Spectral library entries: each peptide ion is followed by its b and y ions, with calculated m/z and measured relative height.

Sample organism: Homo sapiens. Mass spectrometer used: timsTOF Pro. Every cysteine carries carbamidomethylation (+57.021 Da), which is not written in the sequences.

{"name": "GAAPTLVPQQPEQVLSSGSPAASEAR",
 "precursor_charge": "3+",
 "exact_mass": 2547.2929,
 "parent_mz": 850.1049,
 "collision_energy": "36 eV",
 "mz": [511.287,610.356,701.358,845.411,857.424,932.443,969.979,1019.475,1132.559],
 "y": [646,785,608,1000,754,608,569,300,400],
 "assignment": ["b6","b7","y7","y9","y17^2","y10","y19^2","y11","y12"]}

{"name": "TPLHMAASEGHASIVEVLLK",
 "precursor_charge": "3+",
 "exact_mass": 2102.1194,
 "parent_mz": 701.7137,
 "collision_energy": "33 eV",
 "mz": [260.197,566.764,580.291,602.282,645.798,651.328,700.460,722.365,762.425,813.544,816.396,827.945,865.930,896.475,900.576,922.472,938.440,953.017,971.614,995.461,1108.672,1165.694],
 "y": [536,386,283,937,921,512,559,504,929,417,472,630,866,527,583,362,677,559,488,417,339,1000],
 "assignment": ["y2","b11^2","b5","b12^2","b13^2","b6","y6","b7","y15^2","y7","b16^2","y16^2","b17^2","y17^2","y8","b18^2","b9","y18^2","y9","b10","y10","y11"]}

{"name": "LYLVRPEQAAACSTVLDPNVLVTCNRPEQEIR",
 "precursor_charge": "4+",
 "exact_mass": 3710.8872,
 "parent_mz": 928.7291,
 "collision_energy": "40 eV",
 "mz": [500.285,535.803,571.322,606.840,645.408,651.815,686.856,701.349,757.891,912.973,944.485,970.486,999.562,1027.028,1070.599,1076.563,1127.086,1141.636,1170.602,1212.674,1321.655,1372.704],
 "y": [672,943,552,755,620,787,417,562,516,1000,703,401,161,427,812,474,547,474,713,552,401,240],
 "assignment": ["b8^2","b9^2","b10^2","b11^2","b5","y10^2","b12^2","y11^2","y12^2","y15^2","b17^2","y16^2","b8","y17^2","b9","y18^2","y19^2","b10","y20^2","b11","y23^2","b12"]}

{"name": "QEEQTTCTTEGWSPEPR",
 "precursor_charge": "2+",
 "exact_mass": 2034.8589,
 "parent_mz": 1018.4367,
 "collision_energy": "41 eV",
 "mz": [258.108,272.172,387.151,498.267,515.210,585.299,616.257,717.305,771.378,828.400,1058.490,1079.431,1420.616,1521.664],
 "y": [913,841,786,524,690,532,746,413,476,548,1000,643,960,302],
 "assignment": ["b2","y2","b3","y4","b4","y5","b5","b6","y6","y7","y9","b9","y12","y13"]}

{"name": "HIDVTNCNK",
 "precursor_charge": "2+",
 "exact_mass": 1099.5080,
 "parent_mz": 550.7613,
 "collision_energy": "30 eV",
 "mz": [261.156,366.177,421.186,465.246,535.229,566.293,636.277,680.336,735.345,840.367,850.372,963.456],
 "y": [531,697,427,398,569,606,1000,436,237,375,313,299],
 "assignment": ["y2","b3","y3","b4","y4","b5","y5","b6","y6","b7","y7","y8"]}

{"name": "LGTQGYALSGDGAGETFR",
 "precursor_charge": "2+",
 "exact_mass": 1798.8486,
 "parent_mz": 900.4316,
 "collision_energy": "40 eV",
 "mz": [737.358,804.425,891.457,909.406,1109.522,1180.559,1400.644],
 "y": [1000,490,888,898,623,827,418],
 "assignment": ["y7","b8","b9","y9","y11","y12","y14"]}

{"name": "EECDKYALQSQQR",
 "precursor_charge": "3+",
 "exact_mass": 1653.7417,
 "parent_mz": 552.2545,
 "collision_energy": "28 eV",
 "mz": [259.092,303.178,431.236,505.218,518.268,534.150,561.307,618.820,646.327,662.245,698.836,759.411,763.357,825.308,830.448,896.345,993.511,1009.430,1236.633],
 "y": [356,343,70,154,772,269,375,282,1000,157,308,250,205,311,353,295,321,163,179],
 "assignment": ["b2","y2","y3","b8^2","y4","b4","y9^2","y10^2","y5","b5","y11^2","y6","y12^2","b6","y7","b7","y8","b8","y10"]}

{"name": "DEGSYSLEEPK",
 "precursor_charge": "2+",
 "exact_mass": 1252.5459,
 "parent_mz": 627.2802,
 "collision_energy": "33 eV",
 "mz": [244.166,245.077,302.098,389.130,502.251,552.194,615.335,702.367,865.430,952.462,1009.484],
 "y": [314,1000,416,333,396,483,309,763,406,488,246],
 "assignment": ["y2","b2","b3","b4","y4","b5","y5","y6","y7","y8","y9"]}